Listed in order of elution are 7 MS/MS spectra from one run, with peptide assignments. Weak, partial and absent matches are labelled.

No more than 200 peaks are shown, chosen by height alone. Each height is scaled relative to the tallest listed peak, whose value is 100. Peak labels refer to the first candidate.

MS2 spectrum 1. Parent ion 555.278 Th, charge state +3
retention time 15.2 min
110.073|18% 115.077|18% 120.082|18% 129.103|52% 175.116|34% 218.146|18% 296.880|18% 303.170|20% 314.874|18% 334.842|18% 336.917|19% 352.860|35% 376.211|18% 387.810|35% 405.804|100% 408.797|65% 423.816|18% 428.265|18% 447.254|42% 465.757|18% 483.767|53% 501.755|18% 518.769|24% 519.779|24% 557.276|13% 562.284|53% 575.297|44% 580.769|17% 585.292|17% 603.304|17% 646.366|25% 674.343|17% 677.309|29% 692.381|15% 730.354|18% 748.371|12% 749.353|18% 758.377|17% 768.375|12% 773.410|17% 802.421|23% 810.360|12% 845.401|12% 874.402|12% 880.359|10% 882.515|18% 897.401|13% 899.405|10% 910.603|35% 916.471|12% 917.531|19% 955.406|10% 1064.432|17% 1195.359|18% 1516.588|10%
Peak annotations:
- imm. F, 120.082
- y1, 175.116
- y5, 562.284
- b6, 674.343
- y6, 677.309
- y7-H2O, 730.354
- y7, 748.371
- b7, 802.421
- b8, 916.471
Sequence: LGREFAQNADDSKGR
Match confidence: strong
Modified residues: none | Backbone bonds with an ion: 6 of 14 | Precursor neutral mass: 1662.812 Da | Stretches of unproven order: L1-A6, D11-G14

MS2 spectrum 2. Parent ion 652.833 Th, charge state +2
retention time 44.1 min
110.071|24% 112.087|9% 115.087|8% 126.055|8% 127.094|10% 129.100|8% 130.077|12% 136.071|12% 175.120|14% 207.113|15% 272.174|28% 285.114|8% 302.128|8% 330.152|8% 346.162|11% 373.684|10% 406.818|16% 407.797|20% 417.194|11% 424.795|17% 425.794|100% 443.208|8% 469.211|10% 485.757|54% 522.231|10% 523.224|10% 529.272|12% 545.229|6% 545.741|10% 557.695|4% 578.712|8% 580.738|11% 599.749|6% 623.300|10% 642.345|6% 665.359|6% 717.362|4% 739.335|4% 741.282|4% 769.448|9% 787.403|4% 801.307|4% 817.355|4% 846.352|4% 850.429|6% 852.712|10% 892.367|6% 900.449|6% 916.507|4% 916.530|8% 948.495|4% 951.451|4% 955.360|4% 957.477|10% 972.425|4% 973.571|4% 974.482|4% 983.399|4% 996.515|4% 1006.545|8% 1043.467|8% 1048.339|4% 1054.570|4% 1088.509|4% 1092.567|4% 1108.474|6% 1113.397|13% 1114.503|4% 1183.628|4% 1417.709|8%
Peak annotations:
- imm. R-NH3, 112.087
- y1, 175.120
- a2, 207.113
- y5, 529.272
- y6, 642.345
- y9, 900.449
- y10, 957.477
Sequence: SFIGNSGIAGPER
Match confidence: strong
Modified residues: none | Backbone bonds with an ion: 5 of 12 | Precursor neutral mass: 1303.651 Da | Stretches of unproven order: S1-I3, N5-G7, A9-E12

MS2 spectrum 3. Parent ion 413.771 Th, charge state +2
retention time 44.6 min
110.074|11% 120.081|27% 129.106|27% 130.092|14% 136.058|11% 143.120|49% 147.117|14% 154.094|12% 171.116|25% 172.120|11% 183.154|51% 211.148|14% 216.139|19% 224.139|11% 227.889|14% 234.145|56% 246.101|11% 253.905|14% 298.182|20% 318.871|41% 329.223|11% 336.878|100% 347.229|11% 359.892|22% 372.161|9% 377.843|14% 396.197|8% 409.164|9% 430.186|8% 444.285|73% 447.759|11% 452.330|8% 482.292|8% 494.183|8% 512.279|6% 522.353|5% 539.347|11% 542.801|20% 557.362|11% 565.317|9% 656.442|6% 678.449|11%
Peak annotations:
- a2, 143.120
- b2, 171.116
- y2-H2O, 216.139
- y2, 234.145
- y3-H2O, 329.223
- y3, 347.229
- y4, 444.285
- y5-H2O, 539.347
- y5, 557.362
- y6, 656.442
Sequence: VAVLPLSK
Match confidence: very strong
Modified residues: none | Backbone bonds with an ion: 5 of 7 | Precursor neutral mass: 825.527 Da | Stretches of unproven order: V1-A2, S7-K8

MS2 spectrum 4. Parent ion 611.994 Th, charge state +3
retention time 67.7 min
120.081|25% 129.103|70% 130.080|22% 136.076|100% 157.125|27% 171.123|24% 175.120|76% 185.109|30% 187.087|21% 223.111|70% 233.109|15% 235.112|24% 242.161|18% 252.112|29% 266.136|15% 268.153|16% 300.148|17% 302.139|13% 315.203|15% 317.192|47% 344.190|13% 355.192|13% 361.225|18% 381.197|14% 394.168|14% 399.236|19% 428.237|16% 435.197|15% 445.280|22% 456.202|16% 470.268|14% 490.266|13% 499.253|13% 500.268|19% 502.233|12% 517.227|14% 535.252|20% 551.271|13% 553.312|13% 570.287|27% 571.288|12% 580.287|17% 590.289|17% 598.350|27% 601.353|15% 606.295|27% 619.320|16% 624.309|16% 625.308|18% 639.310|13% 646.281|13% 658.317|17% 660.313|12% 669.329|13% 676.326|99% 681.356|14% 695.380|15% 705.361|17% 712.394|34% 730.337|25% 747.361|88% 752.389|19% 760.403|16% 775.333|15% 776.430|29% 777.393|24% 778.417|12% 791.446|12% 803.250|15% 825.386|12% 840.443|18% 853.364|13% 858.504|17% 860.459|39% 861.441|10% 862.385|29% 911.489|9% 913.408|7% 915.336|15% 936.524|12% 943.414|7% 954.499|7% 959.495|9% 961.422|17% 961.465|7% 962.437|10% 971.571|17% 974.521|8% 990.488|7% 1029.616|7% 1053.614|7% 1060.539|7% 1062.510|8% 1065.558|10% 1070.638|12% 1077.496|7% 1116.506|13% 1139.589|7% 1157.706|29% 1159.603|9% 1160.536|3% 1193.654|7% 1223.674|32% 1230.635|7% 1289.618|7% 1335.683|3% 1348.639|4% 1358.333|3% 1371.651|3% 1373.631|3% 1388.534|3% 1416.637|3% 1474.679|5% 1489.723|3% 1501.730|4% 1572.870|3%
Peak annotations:
- imm. Y, 136.076
- y1, 175.120
- y3-NH3, 344.190
- y3, 361.225
- y4, 490.266
- b6, 598.350
- y6-H2O, 658.317
- y6, 676.326
- b7-NH3, 695.380
- b7, 712.394
- y7-NH3, 730.337
- y7, 747.361
- y14-H2O++, 752.389
- y8, 860.459
- b9, 974.521
- y12, 1335.683
Sequence: AKLDAVNYVLAGEESVR
Match confidence: very strong
Modified residues: none | Backbone bonds with an ion: 9 of 16 | Precursor neutral mass: 1832.960 Da | Stretches of unproven order: A1-A5, Y8-V9, G12-E13, S15-V16

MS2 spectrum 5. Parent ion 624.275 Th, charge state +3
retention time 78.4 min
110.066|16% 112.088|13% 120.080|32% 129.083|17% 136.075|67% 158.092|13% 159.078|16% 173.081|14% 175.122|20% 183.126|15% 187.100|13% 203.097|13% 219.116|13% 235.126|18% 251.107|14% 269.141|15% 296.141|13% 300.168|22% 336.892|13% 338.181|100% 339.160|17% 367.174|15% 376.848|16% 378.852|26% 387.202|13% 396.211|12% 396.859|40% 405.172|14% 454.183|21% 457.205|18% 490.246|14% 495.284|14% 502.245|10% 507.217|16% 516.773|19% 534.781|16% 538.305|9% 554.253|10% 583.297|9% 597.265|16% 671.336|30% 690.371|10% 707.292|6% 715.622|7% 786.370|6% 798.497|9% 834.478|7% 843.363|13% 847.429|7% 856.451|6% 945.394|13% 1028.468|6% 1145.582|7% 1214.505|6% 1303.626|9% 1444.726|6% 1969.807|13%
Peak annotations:
- imm. R-NH3, 112.088
- imm. F, 120.080
- imm. Y, 136.075
- y1-NH3, 158.092
- a2, 159.078
- y1, 175.122
- y2, 338.181
- y4-NH3, 507.217
- y7, 843.363
- b9, 1028.468
Sequence: DASDTYYVLGDFADYR
Match confidence: weak
Precursor neutral mass: 1869.803 Da

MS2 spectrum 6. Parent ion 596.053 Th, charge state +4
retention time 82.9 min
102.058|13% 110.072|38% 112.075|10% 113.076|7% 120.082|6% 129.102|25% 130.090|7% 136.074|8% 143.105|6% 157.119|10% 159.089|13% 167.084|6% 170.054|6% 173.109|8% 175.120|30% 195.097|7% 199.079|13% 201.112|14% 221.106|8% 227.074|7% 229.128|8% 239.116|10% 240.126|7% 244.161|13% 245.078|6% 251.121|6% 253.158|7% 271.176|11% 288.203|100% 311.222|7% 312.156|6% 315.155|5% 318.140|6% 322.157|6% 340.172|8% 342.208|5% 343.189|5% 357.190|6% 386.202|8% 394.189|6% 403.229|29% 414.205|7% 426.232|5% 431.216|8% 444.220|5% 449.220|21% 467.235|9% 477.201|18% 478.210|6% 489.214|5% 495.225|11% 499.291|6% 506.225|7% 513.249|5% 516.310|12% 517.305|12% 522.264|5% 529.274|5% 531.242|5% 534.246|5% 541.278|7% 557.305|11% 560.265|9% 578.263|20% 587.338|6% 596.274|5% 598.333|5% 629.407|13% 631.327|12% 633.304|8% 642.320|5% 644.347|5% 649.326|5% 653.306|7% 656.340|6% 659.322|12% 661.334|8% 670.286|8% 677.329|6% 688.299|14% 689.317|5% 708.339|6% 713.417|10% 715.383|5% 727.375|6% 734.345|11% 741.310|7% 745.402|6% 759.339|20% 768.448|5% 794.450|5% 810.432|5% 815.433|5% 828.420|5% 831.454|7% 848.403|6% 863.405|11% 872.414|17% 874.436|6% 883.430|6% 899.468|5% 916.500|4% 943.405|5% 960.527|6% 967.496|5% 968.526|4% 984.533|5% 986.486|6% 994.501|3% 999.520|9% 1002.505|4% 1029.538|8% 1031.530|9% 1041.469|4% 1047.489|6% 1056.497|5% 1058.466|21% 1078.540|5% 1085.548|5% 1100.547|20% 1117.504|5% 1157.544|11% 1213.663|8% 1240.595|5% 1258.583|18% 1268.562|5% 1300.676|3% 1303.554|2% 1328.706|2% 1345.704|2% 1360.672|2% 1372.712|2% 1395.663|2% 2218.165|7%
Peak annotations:
- imm. H, 110.072
- y1, 175.120
- b2, 245.078
- y2-NH3, 271.176
- y2, 288.203
- int. AER, 357.190
- y3-NH3, 386.202
- y3, 403.229
- int. RAES, 444.220
- b4-H2O, 477.201
- b4, 495.225
- y4-NH3, 499.291
- y4, 516.310
- b5-H2O, 578.263
- y5, 629.407
- b6-H2O, 677.329
- b7-H2O, 734.345
- y14++, 815.433
- y7, 831.454
- b8-H2O, 863.405
- b9, 994.501
- y9, 1031.530
- b19++, 1047.489
Sequence: EDIHTVGELAERAESDLLDIR
Match confidence: strong
Modified residues: none | Backbone bonds with an ion: 11 of 20 | Precursor neutral mass: 2380.183 Da | Stretches of unproven order: E1-D2, I3-H4, T5-G7, E8-L9, A10-R12, A13-E14, S15-D16

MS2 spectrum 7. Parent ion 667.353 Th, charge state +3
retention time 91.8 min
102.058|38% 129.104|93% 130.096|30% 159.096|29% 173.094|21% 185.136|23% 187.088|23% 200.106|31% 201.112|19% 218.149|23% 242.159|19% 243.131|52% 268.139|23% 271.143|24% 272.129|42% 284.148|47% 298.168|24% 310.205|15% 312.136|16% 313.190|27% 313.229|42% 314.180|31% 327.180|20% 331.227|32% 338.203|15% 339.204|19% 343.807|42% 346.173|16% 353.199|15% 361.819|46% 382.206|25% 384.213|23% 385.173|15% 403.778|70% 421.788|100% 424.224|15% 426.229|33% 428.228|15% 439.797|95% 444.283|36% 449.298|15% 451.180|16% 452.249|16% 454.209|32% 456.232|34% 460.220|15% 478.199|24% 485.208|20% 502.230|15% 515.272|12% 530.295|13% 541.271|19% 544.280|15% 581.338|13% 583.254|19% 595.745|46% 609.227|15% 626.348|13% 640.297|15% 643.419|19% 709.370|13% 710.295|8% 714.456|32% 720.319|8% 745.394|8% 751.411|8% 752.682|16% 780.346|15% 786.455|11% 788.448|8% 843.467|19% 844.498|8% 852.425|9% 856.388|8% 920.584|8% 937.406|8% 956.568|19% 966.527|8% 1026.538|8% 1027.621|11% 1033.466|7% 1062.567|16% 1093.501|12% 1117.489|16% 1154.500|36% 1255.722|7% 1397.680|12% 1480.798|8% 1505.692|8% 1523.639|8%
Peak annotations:
- a2, 129.104
- y2, 218.149
- b3, 272.129
- y6, 643.419
- y7, 714.456
- b9-H2O, 856.388
- y9, 956.568
- y10, 1027.621
- y12, 1255.722
Sequence: GVDATDSVEVALEAAQLLAK
Match confidence: strong
Modified residues: none | Backbone bonds with an ion: 7 of 19 | Precursor neutral mass: 1999.037 Da | Stretches of unproven order: G1-D3, A4-V8, E9-V10, L12-E13, A15-L18, A19-K20

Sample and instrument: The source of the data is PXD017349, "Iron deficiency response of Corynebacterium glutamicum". The biological source of the sample is Corynebacterium glutamicum ATCC 13032. Recorded for this sample: strain: ATCC 13032; genotype: wild type; material: cells; medium: glucose minimal medium; time: late exponential phase; treatment: regular iron; dose: 36 µM iron. Proteolysis: trypsin. Instrument: TripleTOF 6600.